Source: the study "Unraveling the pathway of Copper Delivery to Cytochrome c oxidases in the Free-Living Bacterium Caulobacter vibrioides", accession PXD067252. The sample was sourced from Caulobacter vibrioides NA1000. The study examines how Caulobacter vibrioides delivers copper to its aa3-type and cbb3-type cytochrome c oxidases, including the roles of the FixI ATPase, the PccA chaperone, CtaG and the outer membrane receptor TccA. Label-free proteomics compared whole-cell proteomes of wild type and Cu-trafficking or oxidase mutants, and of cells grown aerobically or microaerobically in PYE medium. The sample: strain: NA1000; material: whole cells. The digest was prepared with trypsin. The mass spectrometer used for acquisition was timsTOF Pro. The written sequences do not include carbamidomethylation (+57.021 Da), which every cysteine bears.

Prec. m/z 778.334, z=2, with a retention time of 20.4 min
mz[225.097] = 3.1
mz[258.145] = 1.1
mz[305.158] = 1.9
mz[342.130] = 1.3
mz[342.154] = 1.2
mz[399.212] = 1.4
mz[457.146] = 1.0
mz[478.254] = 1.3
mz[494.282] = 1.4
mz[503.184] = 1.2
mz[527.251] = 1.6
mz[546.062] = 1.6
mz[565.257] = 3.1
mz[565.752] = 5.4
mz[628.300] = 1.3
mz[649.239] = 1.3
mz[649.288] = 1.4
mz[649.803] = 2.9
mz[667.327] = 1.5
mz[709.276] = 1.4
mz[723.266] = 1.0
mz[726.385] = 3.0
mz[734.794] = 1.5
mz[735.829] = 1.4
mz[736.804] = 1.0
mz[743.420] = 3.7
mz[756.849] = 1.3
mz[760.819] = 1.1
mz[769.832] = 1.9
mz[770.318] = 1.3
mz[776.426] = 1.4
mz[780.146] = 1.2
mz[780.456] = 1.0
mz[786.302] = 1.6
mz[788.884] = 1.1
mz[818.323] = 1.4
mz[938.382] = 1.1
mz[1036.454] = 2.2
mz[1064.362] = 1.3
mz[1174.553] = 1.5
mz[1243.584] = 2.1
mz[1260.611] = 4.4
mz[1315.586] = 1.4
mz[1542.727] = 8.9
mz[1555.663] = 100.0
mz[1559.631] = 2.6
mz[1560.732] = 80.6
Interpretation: SHYDMSPEDYRR
Probability: 90%
PTMs: none; Molecular formula: C65H94N20O23S; Share of listed intensity explained: 42%; Bond coverage: 4 of 11; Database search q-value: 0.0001; Protein's organism: Caulobacter vibrioides
Peak assignments:
* 494.282 = y3
* 527.251 = y8++
* 225.097 = b2
* 503.184 = b4
* 818.323 = b7
* 1036.454 = y8-NH3
* 769.832 = p-NH3++
* 1555.663 = p